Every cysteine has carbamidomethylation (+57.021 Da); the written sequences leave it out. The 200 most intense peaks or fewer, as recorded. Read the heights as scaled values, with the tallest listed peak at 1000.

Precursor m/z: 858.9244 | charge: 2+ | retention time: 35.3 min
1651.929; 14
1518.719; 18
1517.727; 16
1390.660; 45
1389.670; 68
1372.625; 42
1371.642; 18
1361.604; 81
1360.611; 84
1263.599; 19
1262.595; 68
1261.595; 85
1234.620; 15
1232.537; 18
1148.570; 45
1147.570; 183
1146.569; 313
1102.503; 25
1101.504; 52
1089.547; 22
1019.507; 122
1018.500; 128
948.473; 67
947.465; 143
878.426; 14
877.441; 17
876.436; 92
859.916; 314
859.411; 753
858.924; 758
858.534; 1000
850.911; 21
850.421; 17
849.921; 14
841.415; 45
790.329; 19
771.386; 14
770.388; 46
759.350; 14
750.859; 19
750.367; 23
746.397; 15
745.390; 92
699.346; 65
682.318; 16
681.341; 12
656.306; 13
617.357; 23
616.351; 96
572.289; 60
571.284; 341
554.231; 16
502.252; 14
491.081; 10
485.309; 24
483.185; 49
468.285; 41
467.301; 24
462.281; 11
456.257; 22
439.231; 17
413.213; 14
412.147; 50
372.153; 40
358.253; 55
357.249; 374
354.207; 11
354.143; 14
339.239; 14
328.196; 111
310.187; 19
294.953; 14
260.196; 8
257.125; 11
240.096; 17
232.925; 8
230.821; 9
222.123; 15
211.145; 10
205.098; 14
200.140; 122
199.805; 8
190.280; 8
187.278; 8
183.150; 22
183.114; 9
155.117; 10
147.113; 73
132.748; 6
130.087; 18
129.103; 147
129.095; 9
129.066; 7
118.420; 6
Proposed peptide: AKQQDGAAAMEMQPLK
Probability: 0.99
Molecular formula: C71H121N21O24S2
Calculated mass: 1715.8335 Da
Precursor mass error: +0.4 ppm
Explained intensity: 64%
Source protein: Plasma membrane calcium-transporting ATPase 2 (ATP2B2, Q01814)
Residues: 348-363
Taxon: Homo sapiens
Stretches of unproven order: A1-K2
Matched peaks: 129.07: int GA; 129.10: y1-H2O; 130.09: y1-NH3; 147.11: y1; 183.11: b2-NH3; 183.15: int PL-CO; 200.14: b2; 211.15: int PL; 257.13: int QQ; 260.20: y2; 310.19: b3-H2O; 328.20: b3; 339.24: y3-H2O; 357.25: y3; 358.25: y3 isotope; 372.15: int QQD; 439.23: b4-NH3; 456.26: b4; 467.30: y4-H2O; 468.29: y4-NH3; 485.31: y4; 571.28: b5; 572.29: b5 isotope; 616.35: y5; 617.36: y5 isotope; 681.34: b7-H2O; 682.32: b7-NH3; 699.35: b7; 745.39: y6; 746.40: y6 isotope; 750.37: y14-H2O(2+); 750.86: y14-NH3(2+); 759.35: y14(2+); 770.39: b8; 771.39: b8 isotope; 841.42: b9; 849.92: precursor-H2O(2+); 850.42: precursor-NH3(2+); 858.92: precursor(2+); 876.44: y7; 877.44: y7 isotope; 947.47: y8; 948.47: y8 isotope; 1018.50: y9; 1019.51: y9 isotope; 1089.55: y10; 1101.50: b11; 1102.50: b11 isotope; 1146.57: y11; 1147.57: y11 isotope; 1148.57: y11 2nd isotope; 1232.54: b12; 1261.60: y12; 1262.60: y12 isotope; 1263.60: y12 2nd isotope; 1360.61: b13; 1361.60: b13 isotope; 1371.64: y13-H2O; 1372.63: y13-NH3; 1389.67: y13; 1517.73: y14; 1518.72: y14 isotope

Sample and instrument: The sample under study is from Homo sapiens. Proteolytic enzyme: trypsin. Method used for fragmentation: HCD.